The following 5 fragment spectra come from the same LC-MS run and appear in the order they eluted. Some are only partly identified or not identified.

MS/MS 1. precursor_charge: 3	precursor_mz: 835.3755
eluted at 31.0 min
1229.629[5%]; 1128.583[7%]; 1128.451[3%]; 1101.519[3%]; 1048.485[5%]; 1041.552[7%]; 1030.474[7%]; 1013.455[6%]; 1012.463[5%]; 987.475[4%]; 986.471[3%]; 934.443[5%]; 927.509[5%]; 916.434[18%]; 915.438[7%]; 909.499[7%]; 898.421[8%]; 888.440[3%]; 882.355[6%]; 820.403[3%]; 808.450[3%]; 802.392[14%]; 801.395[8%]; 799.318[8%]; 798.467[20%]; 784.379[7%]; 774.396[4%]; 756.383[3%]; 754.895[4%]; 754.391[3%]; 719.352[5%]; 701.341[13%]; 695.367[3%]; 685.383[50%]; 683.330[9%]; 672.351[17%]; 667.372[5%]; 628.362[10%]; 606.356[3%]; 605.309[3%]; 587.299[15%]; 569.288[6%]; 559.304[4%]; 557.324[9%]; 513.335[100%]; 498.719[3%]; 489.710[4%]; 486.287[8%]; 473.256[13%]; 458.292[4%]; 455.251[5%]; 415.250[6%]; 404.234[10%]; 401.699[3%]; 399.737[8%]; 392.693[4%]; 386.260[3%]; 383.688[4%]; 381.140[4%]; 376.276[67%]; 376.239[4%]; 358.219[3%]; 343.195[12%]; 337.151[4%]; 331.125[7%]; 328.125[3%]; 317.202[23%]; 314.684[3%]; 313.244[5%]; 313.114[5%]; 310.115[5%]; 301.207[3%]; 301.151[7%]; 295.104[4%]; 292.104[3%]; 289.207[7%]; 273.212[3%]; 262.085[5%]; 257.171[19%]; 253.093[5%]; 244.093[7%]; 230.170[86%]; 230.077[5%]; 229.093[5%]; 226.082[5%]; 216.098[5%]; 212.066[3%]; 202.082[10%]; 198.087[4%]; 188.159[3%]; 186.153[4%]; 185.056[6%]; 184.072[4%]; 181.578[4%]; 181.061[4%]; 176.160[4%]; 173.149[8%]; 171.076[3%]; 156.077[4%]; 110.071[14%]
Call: [TMT6plex]-SSS[Phospho]NNTNNM[Oxidation]TSNEIGDHK[TMT6plex] (highly likely, 90%); alternatively [TMT6plex]-SSSNNT[Phospho]NNM[Oxidation]TSNEIGDHK[TMT6plex] (less likely, 5%)
Localization is not certain.
Mass error: -0.2 ppm
Matched intensity: 70%
Cleavages seen: 13 of 17
Observed mass: 2503.105 Da
Matched peaks, taking the likeliest candidate: y1 376.28, y2 513.34, y2(2+) 257.17, y3 628.36, y3(2+) 314.68, y4 685.38, y4(2+) 343.20, y5 798.47, y5(2+) 399.74, y6 927.51, y7 1041.55, y8 1128.58, y9 1229.63, b1 317.20, b2 404.23, b5 799.32, b8 1128.45, y4-H2O 667.37, y6-H2O 909.50, y6-H2O(2+) 455.25, b3-H3PO4 473.26, b4-H3PO4 587.30, b5-H3PO4 701.34, b6-H3PO4 802.39, b6-H2O 882.36, b7-H3PO4 916.43, b8-H3PO4 1030.47, a1 289.21, a2 376.24, int(SN-H2O) 184.07, int(NT-H2O) 198.09, int(SN) 202.08, int(NT) 216.10, int(NE-H2O) 226.08, int(NN) 229.09, int(NE) 244.09, int(DH) 253.09, int(NM[Oxidation]) 262.09, int(GDH) 310.12, int(SNE-H2O) 313.11, int(SNE) 331.13, imm. H 110.07, intact tag 230.17

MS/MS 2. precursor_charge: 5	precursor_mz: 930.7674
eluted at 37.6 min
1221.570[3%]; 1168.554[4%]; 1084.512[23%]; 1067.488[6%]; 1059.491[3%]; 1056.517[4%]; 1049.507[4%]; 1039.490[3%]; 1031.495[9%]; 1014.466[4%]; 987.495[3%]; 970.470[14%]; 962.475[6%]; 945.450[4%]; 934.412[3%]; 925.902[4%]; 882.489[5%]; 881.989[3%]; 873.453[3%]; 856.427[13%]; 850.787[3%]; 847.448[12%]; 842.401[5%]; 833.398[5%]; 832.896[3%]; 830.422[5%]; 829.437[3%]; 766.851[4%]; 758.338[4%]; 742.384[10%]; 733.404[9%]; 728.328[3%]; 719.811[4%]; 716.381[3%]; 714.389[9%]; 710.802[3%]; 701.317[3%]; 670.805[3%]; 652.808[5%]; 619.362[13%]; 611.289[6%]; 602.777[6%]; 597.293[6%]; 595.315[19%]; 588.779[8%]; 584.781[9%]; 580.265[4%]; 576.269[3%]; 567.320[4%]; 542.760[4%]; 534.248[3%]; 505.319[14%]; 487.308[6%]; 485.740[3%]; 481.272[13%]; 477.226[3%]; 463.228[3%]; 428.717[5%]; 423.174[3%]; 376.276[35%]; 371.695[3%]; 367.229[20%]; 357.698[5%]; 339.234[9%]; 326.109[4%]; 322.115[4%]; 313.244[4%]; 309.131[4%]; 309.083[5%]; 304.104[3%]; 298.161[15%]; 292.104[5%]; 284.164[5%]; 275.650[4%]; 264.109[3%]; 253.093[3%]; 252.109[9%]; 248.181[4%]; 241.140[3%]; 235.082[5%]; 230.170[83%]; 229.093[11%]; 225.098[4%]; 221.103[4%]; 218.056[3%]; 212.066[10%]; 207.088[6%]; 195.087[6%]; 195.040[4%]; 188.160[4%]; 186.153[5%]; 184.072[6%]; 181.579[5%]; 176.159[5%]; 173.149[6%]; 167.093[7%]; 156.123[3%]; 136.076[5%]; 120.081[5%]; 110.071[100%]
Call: [TMT6plex]-HNNFNNNHM[Oxidation]NNYNGHNNNNNDDDDNGDHS[Phospho]DNNNEK[TMT6plex] (highly likely, 95%)
Mass error: -1.9 ppm
Matched intensity: 73%
Cleavages seen: 14 of 34
Observed mass: 4648.801 Da
Matched peaks: y1 376.28, y2 505.32, y3 619.36, y4 733.40, y5 847.45, y6 962.48, b1 367.23, b2 481.27, b2(2+) 241.14, b3 595.32, b3(2+) 298.16, b4 742.38, b4(2+) 371.70, b5 856.43, b5(2+) 428.72, b6 970.47, b6(2+) 485.74, b7 1084.51, b7(2+) 542.76, b8 1221.57, b8(2+) 611.29, y2-H2O 487.31, y4-NH3 716.38, y5-H2O 829.44, y5-NH3 830.42, y6-NH3 945.45, y7-H3PO4 1031.50, y8-H3PO4 1168.55, y8-H3PO4(2+) 584.78, y10-H3PO4(2+) 670.81, b6-NH3(2+) 477.23, b7-NH3 1067.49, b7-NH3(2+) 534.25, b8-NH3(2+) 602.78, a1 339.23, a3 567.32, a4 714.39, a7 1056.52, int(GH-CO) 167.09, int(GH) 195.09, int(DH-CO) 225.10, int(NN) 229.09, int(NH) 252.11, int(DH) 253.09, int(NGH) 309.13, int(NGHN) 423.17, imm. H 110.07, imm. F 120.08, imm. Y 136.08, intact tag 230.17

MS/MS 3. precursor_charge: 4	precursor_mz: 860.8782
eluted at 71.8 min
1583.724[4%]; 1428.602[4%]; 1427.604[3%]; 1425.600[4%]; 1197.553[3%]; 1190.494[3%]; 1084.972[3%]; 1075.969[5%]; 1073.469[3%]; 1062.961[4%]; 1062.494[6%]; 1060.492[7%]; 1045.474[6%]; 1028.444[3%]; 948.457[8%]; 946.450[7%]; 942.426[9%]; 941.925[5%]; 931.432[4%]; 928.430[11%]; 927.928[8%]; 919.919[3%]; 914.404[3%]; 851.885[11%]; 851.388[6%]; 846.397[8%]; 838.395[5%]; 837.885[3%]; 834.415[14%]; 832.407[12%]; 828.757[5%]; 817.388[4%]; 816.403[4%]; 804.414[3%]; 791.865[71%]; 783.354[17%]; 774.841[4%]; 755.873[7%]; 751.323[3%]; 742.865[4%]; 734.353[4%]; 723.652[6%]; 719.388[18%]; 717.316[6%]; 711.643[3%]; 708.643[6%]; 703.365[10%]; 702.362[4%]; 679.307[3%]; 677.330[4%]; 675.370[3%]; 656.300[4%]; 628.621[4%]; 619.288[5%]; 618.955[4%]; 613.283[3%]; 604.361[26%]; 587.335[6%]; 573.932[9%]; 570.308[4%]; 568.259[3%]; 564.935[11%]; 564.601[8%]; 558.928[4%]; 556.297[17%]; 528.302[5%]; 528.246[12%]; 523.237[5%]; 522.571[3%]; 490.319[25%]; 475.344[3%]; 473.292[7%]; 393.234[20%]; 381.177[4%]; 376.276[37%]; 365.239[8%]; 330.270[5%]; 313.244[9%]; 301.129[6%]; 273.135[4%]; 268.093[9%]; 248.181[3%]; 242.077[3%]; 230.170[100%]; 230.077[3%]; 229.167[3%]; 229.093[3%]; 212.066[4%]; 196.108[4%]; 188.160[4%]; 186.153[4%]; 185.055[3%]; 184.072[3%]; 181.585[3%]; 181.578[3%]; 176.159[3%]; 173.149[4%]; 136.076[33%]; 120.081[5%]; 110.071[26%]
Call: [TMT6plex]-YYFENNHRNDHYTS[Phospho]DLNNDDNNK[TMT6plex] (more likely than not, 65%); alternatively [TMT6plex]-YYFENNHRNDHYT[Phospho]SDLNNDDNNK[TMT6plex] (less likely, 35%)
Localization is not certain.
Observed mass: 3439.484 Da
Matched peaks, taking the likeliest candidate: y1 376.28, y2 490.32, y3 604.36, y4 719.39, y5 834.42, y6 948.46, y7 1062.49, b1 393.23, b2 556.30, b3 703.37, b4 832.41, b5 946.45, b6 1060.49, b7 1197.55, b8(2+) 677.33, b9(2+) 734.35, b10(2+) 791.87, b10(3+) 528.25, b11(3+) 573.93, b12(2+) 941.93, y2-NH3 473.29, y3-NH3 587.34, y4-NH3 702.36, y5-H2O 816.40, y5-NH3 817.39, y6-NH3 931.43, y7-NH3 1045.47, y7-NH3(2+) 523.24, b10-NH3(2+) 783.35, b11-H2O(2+) 851.39, b11-NH3(2+) 851.89, a1 365.24, a2 528.30, a3 675.37, a4 804.41, int(NN) 229.09, int(ND) 230.08, int(HY-CO) 273.14, int(HY) 301.13, imm. H 110.07, imm. F 120.08, imm. Y 136.08, intact tag 230.17, b12(2+)+i 942.43

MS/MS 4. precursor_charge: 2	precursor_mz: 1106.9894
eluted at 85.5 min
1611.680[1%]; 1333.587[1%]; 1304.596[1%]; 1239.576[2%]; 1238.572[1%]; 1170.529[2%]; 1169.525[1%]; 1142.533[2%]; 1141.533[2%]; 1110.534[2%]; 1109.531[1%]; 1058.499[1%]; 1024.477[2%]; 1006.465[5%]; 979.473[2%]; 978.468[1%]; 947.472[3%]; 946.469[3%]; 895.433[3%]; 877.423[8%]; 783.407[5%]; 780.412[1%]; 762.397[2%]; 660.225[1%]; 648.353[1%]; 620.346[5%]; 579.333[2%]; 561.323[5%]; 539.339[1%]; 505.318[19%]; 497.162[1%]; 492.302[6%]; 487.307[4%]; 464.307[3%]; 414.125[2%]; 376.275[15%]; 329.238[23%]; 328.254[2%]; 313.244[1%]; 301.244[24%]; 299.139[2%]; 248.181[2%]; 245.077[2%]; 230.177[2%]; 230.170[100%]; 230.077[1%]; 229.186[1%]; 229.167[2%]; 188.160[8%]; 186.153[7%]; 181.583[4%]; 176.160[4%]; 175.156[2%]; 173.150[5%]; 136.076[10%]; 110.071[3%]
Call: [TMT6plex]-VYSS[Phospho]NDEYYYDEK[TMT6plex] (more likely than not, 80%); alternatively [TMT6plex]-VYS[Phospho]SNDEYYYDEK[TMT6plex] (less likely, 15%)
Localization is not certain.
Observed mass: 2211.964 Da
Matched peaks, taking the likeliest candidate: y1 376.28, y2 505.32, y3 620.35, y4 783.41, y5 946.47, y6 1109.53, y7 1238.57, b1 329.24, b2 492.30, b3 579.33, y2-H2O 487.31, b3-H2O 561.32, b4-H3PO4 648.35, b5-H3PO4 762.40, b6-H3PO4 877.42, b7-H3PO4 1006.47, b8-H3PO4 1169.53, a1 301.24, a2 464.31, int(ND) 230.08, int(DE) 245.08, imm. Y 136.08, intact tag 230.17, y5+i 947.47, y6+i 1110.53, y7+i 1239.58

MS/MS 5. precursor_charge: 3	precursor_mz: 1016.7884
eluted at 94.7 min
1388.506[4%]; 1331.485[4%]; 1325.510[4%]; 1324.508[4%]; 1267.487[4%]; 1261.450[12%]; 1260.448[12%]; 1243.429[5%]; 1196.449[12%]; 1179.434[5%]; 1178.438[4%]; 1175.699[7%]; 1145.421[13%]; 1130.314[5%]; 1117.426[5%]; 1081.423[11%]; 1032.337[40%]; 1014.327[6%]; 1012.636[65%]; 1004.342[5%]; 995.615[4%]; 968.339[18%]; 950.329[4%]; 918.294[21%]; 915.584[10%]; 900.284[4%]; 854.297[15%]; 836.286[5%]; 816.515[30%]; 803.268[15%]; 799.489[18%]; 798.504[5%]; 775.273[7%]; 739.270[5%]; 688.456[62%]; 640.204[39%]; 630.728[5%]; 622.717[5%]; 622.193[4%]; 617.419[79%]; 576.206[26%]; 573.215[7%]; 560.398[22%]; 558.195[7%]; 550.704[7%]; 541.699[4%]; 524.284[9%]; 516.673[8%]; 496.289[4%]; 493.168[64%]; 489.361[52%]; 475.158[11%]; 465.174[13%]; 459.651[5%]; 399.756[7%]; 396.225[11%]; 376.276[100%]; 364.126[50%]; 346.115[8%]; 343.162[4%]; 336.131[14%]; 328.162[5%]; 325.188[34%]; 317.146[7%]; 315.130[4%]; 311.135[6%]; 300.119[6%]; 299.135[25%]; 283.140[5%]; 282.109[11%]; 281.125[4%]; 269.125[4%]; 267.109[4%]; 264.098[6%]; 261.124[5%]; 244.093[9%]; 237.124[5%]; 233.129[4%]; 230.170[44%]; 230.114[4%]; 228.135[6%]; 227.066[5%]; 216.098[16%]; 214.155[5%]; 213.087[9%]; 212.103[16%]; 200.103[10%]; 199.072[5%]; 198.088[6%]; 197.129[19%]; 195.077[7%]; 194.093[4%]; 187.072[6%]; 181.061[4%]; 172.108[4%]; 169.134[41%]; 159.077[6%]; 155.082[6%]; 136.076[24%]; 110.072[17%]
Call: [Acetyl]-S[Phospho]DHEM[Oxidation]YDNIDAGASQTYPVQAGAIK[TMT6plex] (almost certain, 99%)
Mass error: +0.4 ppm
Matched intensity: 77%
Cleavages seen: 10 of 24
Observed mass: 3047.343 Da
Matched peaks: y1 376.28, y2 489.36, y3 560.40, y4 617.42, y5 688.46, y6 816.52, y7 915.58, y8 1012.64, y9 1175.70, b8 1130.31, y6-NH3 799.49, y8-NH3 995.62, b2-H3PO4 227.07, b3-H3PO4 364.13, b4-H3PO4 493.17, b5-H3PO4 640.20, b6-H3PO4 803.27, b7-H3PO4 918.29, b7-H3PO4(2+) 459.65, b8-H3PO4 1032.34, b8-H3PO4(2+) 516.67, b9-H3PO4 1145.42, b9-H3PO4(2+) 573.22, b10-H3PO4 1260.45, b10-H3PO4(2+) 630.73, b11-H3PO4 1331.49, b12-H3PO4 1388.51, int(AS) 159.08, int(PV-CO) 169.13, int(QA-CO) 172.11, int(DA) 187.07, int(PV) 197.13, int(SQ-H2O) 198.09, int(QA) 200.10, int(QT-H2O) 212.10, int(SQ) 216.10, int(NI) 228.14, int(QT) 230.11, int(YP-CO) 233.13, int(DAG) 244.09, int(YP) 261.12, int(HE) 267.11, int(SQT-H2O) 299.14, int(DAGA) 315.13, int(SQT) 317.15, int(PVQ) 325.19, int(QAGA) 328.16, int(DNI) 343.16, int(PVQA) 396.23, int(PVQAGA) 524.28, imm. H 110.07, imm. Y 136.08, intact tag 230.17, b10-H3PO4+i 1261.45

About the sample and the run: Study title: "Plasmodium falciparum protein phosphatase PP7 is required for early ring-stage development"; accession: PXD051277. The sample was sourced from Plasmodium falciparum 3D7. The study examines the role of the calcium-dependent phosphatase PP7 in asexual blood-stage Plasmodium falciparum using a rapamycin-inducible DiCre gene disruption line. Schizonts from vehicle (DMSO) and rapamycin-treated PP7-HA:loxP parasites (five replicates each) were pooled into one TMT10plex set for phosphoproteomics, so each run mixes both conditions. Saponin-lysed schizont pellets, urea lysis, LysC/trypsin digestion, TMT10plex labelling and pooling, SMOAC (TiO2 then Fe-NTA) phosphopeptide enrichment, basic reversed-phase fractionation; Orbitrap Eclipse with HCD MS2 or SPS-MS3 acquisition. Sample conditions: strain: 3D7 DiCre PP7-HA:loxP; material: schizonts (saponin-lysed parasite pellet); medium: RPMI 1640 with Albumax II in human erythrocytes; extract: SMOAC phosphopeptide enrichment, basic reversed-phase fractionation; tmt channels: vehicle (DMSO) vs rapamycin-induced PP7 disruption, 5 each; fraction: fraction 4. Proteins were proteolysed with trypsin. Note that the data were acquired on Orbitrap Eclipse with HCD fragmentation.